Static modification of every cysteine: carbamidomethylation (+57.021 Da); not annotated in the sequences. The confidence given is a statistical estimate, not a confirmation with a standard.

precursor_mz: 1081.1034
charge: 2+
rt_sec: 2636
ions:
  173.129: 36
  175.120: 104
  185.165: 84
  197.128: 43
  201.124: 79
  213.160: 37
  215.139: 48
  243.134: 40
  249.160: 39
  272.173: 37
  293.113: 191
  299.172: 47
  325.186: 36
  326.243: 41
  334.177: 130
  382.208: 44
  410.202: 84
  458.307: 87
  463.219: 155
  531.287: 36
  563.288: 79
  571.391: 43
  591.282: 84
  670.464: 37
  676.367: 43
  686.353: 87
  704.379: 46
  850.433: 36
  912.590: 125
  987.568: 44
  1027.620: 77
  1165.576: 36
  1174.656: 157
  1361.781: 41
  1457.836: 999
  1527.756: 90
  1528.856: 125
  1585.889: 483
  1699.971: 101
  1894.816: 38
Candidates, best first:
1. GLYEIGAPSVFDLEVLGLLR [0.75]
2. GLYELGAPSVFDLEVLGLLR [0.25]
Neutral mass: 2160.192 Da
Peaks accounted for (top candidate): [(1457.836, "y13"), (1585.889, "y15"), (293.113, "internal YE"), (463.219, "b4"), (334.177, "b3"), (1528.856, "y14"), (912.590, "y8"), (175.120, "y1"), (686.353, "b7-H2O"), (458.307, "y4"), (185.165, "internal VL-CO"), (1027.620, "y9"), (215.139, "internal EI-CO"), (571.391, "y5"), (243.134, "internal EI"), (670.464, "y6"), (213.160, "internal VL")]

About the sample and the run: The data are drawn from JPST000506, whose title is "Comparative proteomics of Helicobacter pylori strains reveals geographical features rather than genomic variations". Sample details: organism: Helicobacter pylori. Enzyme used for proteolysis: trypsin.